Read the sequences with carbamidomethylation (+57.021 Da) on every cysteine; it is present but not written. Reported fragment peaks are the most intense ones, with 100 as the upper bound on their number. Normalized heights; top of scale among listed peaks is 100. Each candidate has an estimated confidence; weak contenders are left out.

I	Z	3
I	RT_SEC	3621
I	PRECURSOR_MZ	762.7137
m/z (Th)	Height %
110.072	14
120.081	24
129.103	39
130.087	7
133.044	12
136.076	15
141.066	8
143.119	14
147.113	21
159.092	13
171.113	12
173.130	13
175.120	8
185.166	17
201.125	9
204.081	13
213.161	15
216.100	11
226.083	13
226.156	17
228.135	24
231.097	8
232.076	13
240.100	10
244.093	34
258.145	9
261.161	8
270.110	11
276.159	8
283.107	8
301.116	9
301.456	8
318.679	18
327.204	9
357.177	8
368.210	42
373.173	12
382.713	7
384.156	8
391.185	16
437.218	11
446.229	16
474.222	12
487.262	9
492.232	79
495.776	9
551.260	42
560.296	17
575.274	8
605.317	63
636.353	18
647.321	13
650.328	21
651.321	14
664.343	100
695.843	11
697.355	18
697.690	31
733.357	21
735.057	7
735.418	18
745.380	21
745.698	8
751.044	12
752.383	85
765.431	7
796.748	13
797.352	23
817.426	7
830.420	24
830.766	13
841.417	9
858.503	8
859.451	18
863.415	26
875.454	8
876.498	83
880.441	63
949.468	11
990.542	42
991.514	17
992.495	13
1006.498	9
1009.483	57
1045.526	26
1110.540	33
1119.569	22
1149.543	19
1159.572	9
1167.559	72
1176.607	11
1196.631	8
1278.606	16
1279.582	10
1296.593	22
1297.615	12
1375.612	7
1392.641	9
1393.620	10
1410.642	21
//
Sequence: LGEHNIVINEGTEQFITS[Formyl]EK (confidence 90%)
Mods: formylation on S18
Formula: C99H156N26O36
Calculated monoisotopic mass: 2285.1176 Da
Precursor error: +0.7 ppm
Share of listed intensity explained: 67%
Bonds covered: 16 of 19
Neutral mass: 2285.119 Da
Order taken from the database: L1-G2, E3-H4, V7-I8
What each peak is: {"664.34": "b6", "752.38": "y6", "876.50": "b8", "492.23": "y4", "1167.56": "y10", "605.32": "y5", "880.44": "y7", "1009.48": "y8", "990.54": "b9", "551.26": "b5", "129.10": "y1-18", "244.09": "NE internal", "1110.54": "y9", "863.42": "y7-17", "228.14": "NI internal", "120.08": "imm F", "1296.59": "y11", "1119.57": "b10", "147.11": "y1", "1410.64": "y12", "1149.54": "y10-18", "636.35": "a6", "560.30": "b10^2+", "185.17": "IV-28 internal", "391.19": "y3", "1278.61": "y11-18", "213.16": "IV internal", "110.07": "imm H", "143.12": "a2", "226.08": "NE-18 internal", "647.32": "b6-17", "373.17": "y3-18", "171.11": "b2", "474.22": "y4-18", "216.10": "NE-28 internal", "1176.61": "b11", "437.22": "b4", "1279.58": "y11-17", "1393.62": "y12-17", "1159.57": "b11-17", "841.42": "b15^2+", "1392.64": "y12-18", "495.78": "b9^2+", "327.20": "NIV internal", "487.26": "b9-17^2+", "301.12": "NEG internal", "258.15": "y2-18", "575.27": "y10-18^2+", "231.10": "TE internal", "276.16": "y2", "261.16": "FI internal", "283.11": "NEG-18 internal", "357.18": "INE internal", "130.09": "y1-17"}

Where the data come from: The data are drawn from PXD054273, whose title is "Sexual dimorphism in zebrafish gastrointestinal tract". Taxon: Danio rerio. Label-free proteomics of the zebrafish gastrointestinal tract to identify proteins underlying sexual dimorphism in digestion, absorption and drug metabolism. Recorded for this sample: material: gastrointestinal tract. The peptides result from digestion with trypsin. Recorded with HCD fragmentation (instrument: Q Exactive HF).